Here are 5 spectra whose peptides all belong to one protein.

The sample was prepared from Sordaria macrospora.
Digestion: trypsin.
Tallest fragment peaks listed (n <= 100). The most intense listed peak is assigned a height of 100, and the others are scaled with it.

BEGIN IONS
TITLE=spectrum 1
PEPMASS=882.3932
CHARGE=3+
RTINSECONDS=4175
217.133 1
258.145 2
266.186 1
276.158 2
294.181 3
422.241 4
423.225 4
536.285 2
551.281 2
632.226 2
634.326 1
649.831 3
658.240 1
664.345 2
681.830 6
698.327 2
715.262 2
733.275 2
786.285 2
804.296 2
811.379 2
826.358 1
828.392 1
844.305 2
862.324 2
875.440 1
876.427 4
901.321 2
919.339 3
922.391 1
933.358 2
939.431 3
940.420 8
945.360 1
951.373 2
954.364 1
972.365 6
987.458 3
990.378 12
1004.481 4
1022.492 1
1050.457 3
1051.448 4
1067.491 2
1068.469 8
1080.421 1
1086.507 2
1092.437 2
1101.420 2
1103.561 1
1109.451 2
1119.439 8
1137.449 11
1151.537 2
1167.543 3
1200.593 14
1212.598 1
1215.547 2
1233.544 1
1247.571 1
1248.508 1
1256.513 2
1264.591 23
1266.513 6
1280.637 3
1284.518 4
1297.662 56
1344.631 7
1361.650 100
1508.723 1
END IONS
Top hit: WGGSEDTEGAFFPPVQNQM(+15.99)QFEK (almost certain, 98%)
Peak assignments: 1361.650 y11; 1264.591 y10; 1200.593 y10-CH4SO; 990.378 b10; 1137.449 b11; 940.420 y7; 1068.469 y8; 1119.439 b11-H2O; 1344.631 y11-NH3; 1266.513 b12-H2O; 972.365 b10-H2O; 1051.448 y8-NH3; 423.225 y3; 1004.481 y8-CH4SO; 1284.518 b12; 422.241 internal-PPVQ; 919.339 b9; 294.181 internal-PPV; 1167.543 y9; 1050.457 y8-H2O; 698.327 y5; 276.158 y2; 901.321 b9-H2O; 258.145 y2-H2O; 632.226 b6; 715.262 b7-H2O; 1109.451 a11; 862.324 b8; 551.281 y4; 844.305 b8-H2O; 1256.513 a12; 536.285 internal-PPVQN; 733.275 b7; 1508.723 y12; 922.391 y7-H2O; 828.392 y13²⁺; 1247.571 y10-NH3

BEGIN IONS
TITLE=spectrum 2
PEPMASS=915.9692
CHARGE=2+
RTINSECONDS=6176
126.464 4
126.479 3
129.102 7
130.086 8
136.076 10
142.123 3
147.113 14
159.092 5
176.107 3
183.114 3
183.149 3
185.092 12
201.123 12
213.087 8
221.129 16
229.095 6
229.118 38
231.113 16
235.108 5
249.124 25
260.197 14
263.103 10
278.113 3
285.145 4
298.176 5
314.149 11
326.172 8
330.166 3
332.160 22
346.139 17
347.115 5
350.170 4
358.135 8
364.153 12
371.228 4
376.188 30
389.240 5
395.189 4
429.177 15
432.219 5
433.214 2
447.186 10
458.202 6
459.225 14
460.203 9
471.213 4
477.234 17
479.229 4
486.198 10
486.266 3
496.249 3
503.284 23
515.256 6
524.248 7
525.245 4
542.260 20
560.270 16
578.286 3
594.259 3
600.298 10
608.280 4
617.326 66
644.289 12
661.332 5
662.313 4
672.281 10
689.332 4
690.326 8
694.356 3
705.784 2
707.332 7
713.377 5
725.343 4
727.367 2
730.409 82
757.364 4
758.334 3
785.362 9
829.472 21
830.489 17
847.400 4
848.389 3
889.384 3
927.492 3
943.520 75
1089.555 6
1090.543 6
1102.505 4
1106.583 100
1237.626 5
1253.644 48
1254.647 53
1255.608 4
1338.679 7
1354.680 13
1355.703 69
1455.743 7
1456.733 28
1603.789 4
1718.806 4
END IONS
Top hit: LDFTTFYNVINNELK (almost certain, 99%)
Peak assignments: 1106.583 y9; 730.409 y6; 943.520 y8; 617.326 y5; 1254.647 y10 isotope; 1253.644 y10; 229.118 b2; 376.188 b3; 249.124 internal-FT; 503.284 y4; 332.160 internal-FTT-H2O; 829.472 y7; 477.234 b4; 346.139 internal-DFT-H2O; 231.113 internal-FT-H2O; 560.270 b5-H2O; 221.129 internal-FT-CO; 260.197 y2; 147.113 y1; 459.225 b4-H2O; 1354.680 y11; 201.123 a2; 364.153 internal-DFT; 600.298 y5-NH3; 136.076 Imm-Y; 263.103 internal-DF; 358.135 internal-NNE; 130.086 y1-NH3; 524.248 internal-FYNV; 707.332 b6-H2O; 129.102 y1-H2O; 1455.743 y12; 1089.555 y9-NH3; 229.095 internal-NN; 389.240 y3; 713.377 y6-NH3; 235.108 internal-DF-CO; 371.228 y3-H2O; 350.170 internal-FTT; 725.343 b6; 278.113 internal-YN; 578.286 b5

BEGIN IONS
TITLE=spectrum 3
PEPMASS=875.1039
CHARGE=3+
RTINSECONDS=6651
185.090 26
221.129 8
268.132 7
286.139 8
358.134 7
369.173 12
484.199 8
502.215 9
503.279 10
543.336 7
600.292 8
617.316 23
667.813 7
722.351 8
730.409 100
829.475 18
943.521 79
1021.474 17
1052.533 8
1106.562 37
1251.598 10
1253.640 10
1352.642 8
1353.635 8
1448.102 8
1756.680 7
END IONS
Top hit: (+42.01)-AATTDYKLDFTTFYNVINNELK (almost certain, 99%)
Peak assignments: 730.409 y6; 943.521 y8; 1106.562 y9; 185.090 b2; 617.316 y5; 829.475 y7; 1021.474 b9; 369.173 b4-H2O; 1251.598 b11-H2O; 1253.640 y10; 503.279 y4; 502.215 b5; 1353.635 b12-NH3; 600.292 y5-NH3; 484.199 b5-H2O; 1052.533 y17-H2O²⁺; 1352.642 b12-H2O; 286.139 b3; 268.132 b3-H2O; 358.134 internal-NNE

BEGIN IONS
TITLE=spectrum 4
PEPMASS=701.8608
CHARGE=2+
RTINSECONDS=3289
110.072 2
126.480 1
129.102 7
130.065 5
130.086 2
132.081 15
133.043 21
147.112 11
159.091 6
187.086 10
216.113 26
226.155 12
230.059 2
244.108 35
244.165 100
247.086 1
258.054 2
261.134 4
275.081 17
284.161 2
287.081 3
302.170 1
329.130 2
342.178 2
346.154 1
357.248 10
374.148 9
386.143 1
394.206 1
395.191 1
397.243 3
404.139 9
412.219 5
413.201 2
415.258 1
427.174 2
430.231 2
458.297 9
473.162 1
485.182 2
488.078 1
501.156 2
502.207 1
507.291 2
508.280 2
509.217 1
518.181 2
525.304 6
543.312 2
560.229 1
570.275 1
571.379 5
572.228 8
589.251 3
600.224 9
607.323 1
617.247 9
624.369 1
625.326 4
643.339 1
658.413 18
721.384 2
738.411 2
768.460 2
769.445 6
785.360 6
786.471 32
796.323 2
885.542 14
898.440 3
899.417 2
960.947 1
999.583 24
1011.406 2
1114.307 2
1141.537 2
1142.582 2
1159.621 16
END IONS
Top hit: GWC(+57.02)NVQSLTIPK (almost certain, 99%)
Peak assignments: 244.165 y2; 244.108 b2; 786.471 y7; 216.113 a2; 999.583 y9; 133.043 Imm-C(cam); 658.413 y6; 275.081 internal-C(+57.02)N; 1159.621 y10; 885.542 y8; 226.155 y2-H2O; 147.112 y1; 357.248 y3; 617.247 b5; 458.297 y4; 404.139 b3; 374.148 internal-C(+57.02)NV; 600.224 b5-NH3; 129.102 y1-H2O; 159.091 Imm-W; 769.445 y7-NH3; 571.379 y5; 589.251 a5; 501.156 b4-NH3; 1141.537 b10-H2O; 768.460 y7-H2O; 284.161 internal-SLT-H2O; 342.178 internal-NVQ; 430.231 internal-QSLT; 130.086 y1-NH3; 518.181 b4; 1142.582 y10-NH3; 247.086 internal-C(+57.02)N-CO; 302.170 internal-SLT; 560.229 internal-WC(+57.02)NV; 502.207 internal-C(+57.02)NVQ

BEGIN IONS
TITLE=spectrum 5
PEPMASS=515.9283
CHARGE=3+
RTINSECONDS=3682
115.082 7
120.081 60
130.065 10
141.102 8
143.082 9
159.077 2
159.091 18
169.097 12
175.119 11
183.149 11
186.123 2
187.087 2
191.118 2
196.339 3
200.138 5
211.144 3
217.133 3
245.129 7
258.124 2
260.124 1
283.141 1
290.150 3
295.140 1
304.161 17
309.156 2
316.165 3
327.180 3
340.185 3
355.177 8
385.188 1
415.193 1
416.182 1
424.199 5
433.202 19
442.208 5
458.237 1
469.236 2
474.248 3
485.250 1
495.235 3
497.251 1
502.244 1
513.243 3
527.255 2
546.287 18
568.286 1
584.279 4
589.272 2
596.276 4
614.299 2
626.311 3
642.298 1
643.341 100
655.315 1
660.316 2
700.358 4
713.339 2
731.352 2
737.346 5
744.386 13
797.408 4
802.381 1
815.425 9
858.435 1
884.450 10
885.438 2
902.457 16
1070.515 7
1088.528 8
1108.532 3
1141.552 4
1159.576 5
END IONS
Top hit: AAFPAWSATPIEER (almost certain, 99%)
Peak assignments: 643.341 y5; 120.081 Imm-F; 433.202 y3; 159.091 Imm-W; 546.287 y4; 304.161 y2; 902.457 y8; 744.386 y6; 169.097 internal-PA; 183.149 internal-PI-CO; 175.119 y1; 884.450 y8-H2O; 143.082 b2; 815.425 y7; 141.102 internal-PA-CO; 1088.528 y9; 355.177 internal-PAW; 1070.515 y9-H2O; 245.129 internal-FP; 1159.576 y10; 442.208 internal-PAWS; 797.408 y7-H2O; 1141.552 y10-H2O; 316.165 internal-AFP; 211.144 internal-PI; 626.311 b6-H2O; 513.243 internal-PAWSA; 217.133 internal-FP-CO; 290.150 b3; 340.185 internal-PIE; 731.352 b7; 258.124 internal-AW; 159.077 internal-SA; 713.339 b7-H2O; 802.381 b8; 415.193 y3-H2O; 416.182 y3-NH3; 458.237 b5; 502.244 internal-FPAW; 260.124 internal-SAT

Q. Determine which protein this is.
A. aldehyde dehydrogenase (NAD(+)) (SMACR_07270, A0A8S8ZUA3).

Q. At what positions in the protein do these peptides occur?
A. AATTDYKLDFTTFYNVINNELK (2-23), LDFTTFYNVINNELK (9-23), AAFPAWSATPIEER (60-73), WGGSEDTEGAFFPPVQNQMQFEK (313-335), GWCNVQSLTIPK (471-482).

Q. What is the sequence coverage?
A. Together they cover 71 out of 484 residues (15%).